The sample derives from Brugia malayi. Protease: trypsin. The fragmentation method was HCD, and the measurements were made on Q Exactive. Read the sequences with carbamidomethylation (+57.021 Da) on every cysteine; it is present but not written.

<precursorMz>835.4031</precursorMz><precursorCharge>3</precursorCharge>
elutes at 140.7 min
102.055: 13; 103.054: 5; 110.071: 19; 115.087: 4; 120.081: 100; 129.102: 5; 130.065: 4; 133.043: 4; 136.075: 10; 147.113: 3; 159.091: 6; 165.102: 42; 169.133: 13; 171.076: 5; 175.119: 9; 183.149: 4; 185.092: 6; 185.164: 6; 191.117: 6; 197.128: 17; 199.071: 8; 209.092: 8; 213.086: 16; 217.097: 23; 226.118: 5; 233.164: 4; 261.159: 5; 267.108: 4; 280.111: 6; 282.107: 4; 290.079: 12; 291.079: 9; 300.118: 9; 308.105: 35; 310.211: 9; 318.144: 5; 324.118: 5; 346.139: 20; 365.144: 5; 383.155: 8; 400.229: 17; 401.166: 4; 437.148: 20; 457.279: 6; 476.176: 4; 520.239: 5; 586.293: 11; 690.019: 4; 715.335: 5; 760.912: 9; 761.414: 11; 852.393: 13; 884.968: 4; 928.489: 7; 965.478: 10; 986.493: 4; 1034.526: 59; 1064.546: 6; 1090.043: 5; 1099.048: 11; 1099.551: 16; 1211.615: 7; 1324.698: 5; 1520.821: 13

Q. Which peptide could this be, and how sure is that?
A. FCEPDSTFPVLFVLHEGEPQR, very strong

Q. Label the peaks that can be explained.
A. 120.081 -> F immonium, 1034.526 -> y(18) 2+, 308.105 -> b(2), 437.148 -> b(3), 110.071 -> H immonium, 400.229 -> y(3), 197.128 -> internal PV, 1099.551 -> y(19) 2+ iso1, 213.086 -> internal PD, 169.133 -> internal PV-CO, 852.393 -> y(7), 1520.821 -> y(13), 102.055 -> E immonium, 290.079 -> internal CE, 761.414 -> y(13) 2+ iso1, 586.293 -> y(5), 1099.048 -> y(19) 2+, 965.478 -> y(8), 175.119 -> y(1), 310.211 -> internal PVL, 760.912 -> y(13) 2+, 300.118 -> internal PDS, 928.489 -> y(16) 2+, 1211.615 -> y(10), 280.111 -> a(2), 1064.546 -> y(9), 185.092 -> internal PD-CO, 457.279 -> internal FPVL, 715.335 -> y(6), 226.118 -> internal PQ, 261.159 -> internal LF, 1090.043 -> y(19)-H2O 2+, 1324.698 -> y(11), 133.043 -> C(cam) immonium, 282.107 -> internal PDS-H2O, 690.019 -> y(18) 3+, 401.166 -> internal PDST, 884.968 -> y(15) 2+, 267.108 -> internal HE, 233.164 -> internal LF-CO